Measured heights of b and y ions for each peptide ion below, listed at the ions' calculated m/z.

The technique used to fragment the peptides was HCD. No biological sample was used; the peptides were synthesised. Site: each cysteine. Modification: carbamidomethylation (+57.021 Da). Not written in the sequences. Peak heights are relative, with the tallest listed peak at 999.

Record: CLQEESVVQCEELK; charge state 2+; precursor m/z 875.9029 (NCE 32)
147.113 60 y1+
260.197 170 y2+
274.122 669 b2+
389.239 70 y3+
402.181 609 b3+
518.282 180 y4+
531.223 290 b4+
660.266 190 b5+
678.313 579 y5+
806.371 699 y6+
846.366 60 b7+
905.440 999 y7+
945.435 60 b8+
1004.508 340 y8+
1091.540 899 y9+
1220.583 619 y10+
1349.625 609 y11+

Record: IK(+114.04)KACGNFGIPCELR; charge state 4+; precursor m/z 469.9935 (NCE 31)
175.119 50 y1+
288.203 130 y2+
337.668 829 y5++
356.229 40 b2+
417.246 120 y3+
443.732 130 b7++
517.266 110 b8++
545.777 290 b9++
577.276 450 y4+
602.319 50 b10++
674.329 999 y5+
715.392 20 b5+
772.413 30 b6+
886.456 20 b7+
1090.546 60 b9+

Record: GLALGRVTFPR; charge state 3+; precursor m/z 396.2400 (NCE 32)
171.113 130 b2+
175.119 80 y1+
242.150 40 b3+
272.172 50 y2+
310.182 10 y5++
388.232 10 y6++
416.743 180 y7++
419.240 30 y3+
473.285 280 y8++
508.804 999 y9++
520.288 70 y4+
619.356 70 y5+

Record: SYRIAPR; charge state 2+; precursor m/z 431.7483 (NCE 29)
175.119 390 y1+
251.103 250 b2+
272.172 260 y2+
306.701 120 y5++
343.209 500 y3+
344.692 50 b6++
388.232 50 y6++
407.204 370 b3+
456.293 999 y4+
520.288 110 b4+
591.325 949 b5+
688.378 160 b6+

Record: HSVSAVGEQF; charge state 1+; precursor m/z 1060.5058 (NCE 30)
225.098 769 b2+
324.167 270 b3+
411.199 290 b4+
482.236 999 b5+
581.304 919 b6+
638.326 330 b7+
767.368 599 b8+
895.427 380 b9+

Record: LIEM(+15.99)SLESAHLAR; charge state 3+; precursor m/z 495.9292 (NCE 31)
175.119 270 y1+
227.175 270 b2+
246.156 160 y2+
248.653 60 y4++
327.688 100 y6++
356.218 30 b3+
359.240 130 y3+
392.209 100 y7++
448.751 100 y8++
492.267 290 y9++
496.299 999 y4+
565.785 270 y10++
567.336 140 y5+
630.306 290 y11++
654.368 589 y6+
783.411 470 y7+
896.495 120 y8+
983.527 340 y9+
1130.562 40 y10+

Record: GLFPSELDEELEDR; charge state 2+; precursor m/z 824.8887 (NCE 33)
171.113 150 b2+
175.119 230 y1+
290.146 170 y2+
318.181 100 b3+
419.188 120 y3+
532.273 170 y4+
661.315 160 y5+
666.302 959 y11++
739.836 280 y12++
790.358 410 y6+
905.385 639 y7+
1018.469 519 y8+
1147.511 300 y9+
1234.543 569 y10+
1331.596 999 y11+
1478.665 30 y12+